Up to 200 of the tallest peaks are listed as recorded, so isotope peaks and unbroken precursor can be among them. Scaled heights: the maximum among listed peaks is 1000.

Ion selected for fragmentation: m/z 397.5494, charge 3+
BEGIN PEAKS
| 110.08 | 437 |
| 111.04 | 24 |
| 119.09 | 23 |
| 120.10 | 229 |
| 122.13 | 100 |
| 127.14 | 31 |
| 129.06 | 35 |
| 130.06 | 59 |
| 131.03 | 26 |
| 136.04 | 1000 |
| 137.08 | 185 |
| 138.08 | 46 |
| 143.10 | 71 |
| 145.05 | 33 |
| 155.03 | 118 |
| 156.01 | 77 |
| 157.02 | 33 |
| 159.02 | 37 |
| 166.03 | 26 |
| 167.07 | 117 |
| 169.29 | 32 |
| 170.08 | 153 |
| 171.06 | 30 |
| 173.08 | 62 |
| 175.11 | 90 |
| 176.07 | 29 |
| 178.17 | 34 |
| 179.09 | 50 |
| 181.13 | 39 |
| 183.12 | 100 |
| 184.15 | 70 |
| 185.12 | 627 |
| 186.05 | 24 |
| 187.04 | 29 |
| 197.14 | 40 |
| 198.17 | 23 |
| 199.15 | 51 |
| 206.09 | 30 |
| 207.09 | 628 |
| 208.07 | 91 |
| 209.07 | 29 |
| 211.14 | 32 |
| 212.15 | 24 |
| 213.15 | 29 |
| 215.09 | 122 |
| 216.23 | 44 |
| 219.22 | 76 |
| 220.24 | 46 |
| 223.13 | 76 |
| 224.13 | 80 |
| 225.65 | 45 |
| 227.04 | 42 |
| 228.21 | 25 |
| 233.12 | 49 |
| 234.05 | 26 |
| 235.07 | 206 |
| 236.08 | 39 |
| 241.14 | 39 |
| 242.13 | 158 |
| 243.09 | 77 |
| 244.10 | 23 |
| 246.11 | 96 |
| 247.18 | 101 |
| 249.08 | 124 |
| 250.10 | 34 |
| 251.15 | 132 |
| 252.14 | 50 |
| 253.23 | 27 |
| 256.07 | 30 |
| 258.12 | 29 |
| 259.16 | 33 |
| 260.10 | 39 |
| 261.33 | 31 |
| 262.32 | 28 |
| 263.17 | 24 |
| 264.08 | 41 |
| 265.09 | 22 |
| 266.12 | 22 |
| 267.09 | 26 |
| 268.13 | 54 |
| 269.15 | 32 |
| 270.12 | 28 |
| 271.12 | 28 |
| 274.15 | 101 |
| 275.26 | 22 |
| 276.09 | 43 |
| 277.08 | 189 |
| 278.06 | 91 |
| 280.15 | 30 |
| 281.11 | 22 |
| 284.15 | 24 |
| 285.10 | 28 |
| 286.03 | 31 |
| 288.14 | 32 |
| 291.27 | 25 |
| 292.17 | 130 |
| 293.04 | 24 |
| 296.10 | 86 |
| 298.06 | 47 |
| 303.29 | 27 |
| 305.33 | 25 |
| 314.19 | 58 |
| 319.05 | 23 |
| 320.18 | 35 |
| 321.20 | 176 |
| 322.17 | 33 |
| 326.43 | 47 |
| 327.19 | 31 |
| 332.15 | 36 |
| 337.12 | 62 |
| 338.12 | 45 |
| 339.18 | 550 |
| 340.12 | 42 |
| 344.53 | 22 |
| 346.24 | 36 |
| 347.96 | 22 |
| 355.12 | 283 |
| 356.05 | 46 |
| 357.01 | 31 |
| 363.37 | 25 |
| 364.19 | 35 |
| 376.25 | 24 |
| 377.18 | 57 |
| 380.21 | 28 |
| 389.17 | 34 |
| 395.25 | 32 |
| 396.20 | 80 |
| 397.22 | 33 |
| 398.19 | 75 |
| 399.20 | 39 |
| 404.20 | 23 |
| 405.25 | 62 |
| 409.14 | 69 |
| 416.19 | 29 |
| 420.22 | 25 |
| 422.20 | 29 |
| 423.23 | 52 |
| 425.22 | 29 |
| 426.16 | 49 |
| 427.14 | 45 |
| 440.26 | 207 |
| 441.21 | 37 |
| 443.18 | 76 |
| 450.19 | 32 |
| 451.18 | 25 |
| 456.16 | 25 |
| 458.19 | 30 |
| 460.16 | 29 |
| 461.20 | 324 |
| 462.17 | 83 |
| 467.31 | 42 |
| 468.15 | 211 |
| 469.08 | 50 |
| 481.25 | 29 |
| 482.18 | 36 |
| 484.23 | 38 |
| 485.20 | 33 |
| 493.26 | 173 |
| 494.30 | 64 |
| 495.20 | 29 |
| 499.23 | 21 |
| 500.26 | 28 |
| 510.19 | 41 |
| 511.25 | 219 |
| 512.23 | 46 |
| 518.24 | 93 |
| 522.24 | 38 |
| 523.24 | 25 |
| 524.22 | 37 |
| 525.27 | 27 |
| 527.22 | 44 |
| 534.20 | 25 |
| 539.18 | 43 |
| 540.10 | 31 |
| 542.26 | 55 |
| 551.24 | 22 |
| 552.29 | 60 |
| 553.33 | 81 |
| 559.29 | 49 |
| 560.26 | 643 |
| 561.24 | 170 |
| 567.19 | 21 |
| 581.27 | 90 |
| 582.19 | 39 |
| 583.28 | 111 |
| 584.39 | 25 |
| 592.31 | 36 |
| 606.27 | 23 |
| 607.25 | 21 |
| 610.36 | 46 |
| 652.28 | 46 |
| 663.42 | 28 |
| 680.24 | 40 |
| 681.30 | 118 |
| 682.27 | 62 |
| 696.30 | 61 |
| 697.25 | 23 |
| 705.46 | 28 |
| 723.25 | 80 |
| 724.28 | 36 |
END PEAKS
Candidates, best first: {"GC[+57.0215]HLLVATPGR[+10.0083]": "very strong, 99%"}
Elemental formula: C44[13C]6H85N13[15N]4O14S; Monoisotopic mass: 1189.6265 Da; Mass error: -0.1 ppm; Explained intensity: 24%; Precursor neutral mass: 1189.626 Da
Fragment ions: 110.08 imm H, 167.07 y1-H2O, 170.08 y3^2, 185.12 y1, 224.13 y2-H2O, 242.13 y2, 321.20 y3-H2O, 339.18 y3, 355.12 b3, 356.05 b3 13C, 440.26 y4, 441.21 y4 13C, 468.15 b4, 469.08 b4 13C, 511.25 y5, 512.23 y5 13C, 581.27 b5, 582.19 b5 13C, 610.36 y6

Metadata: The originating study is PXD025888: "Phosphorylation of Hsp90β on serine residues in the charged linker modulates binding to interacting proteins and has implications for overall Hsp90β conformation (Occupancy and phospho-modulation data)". organism=Homo sapiens. Acquisition was done on Orbitrap Fusion. Low-resolution MS/MS; allow 0.5 m/z on fragment masses.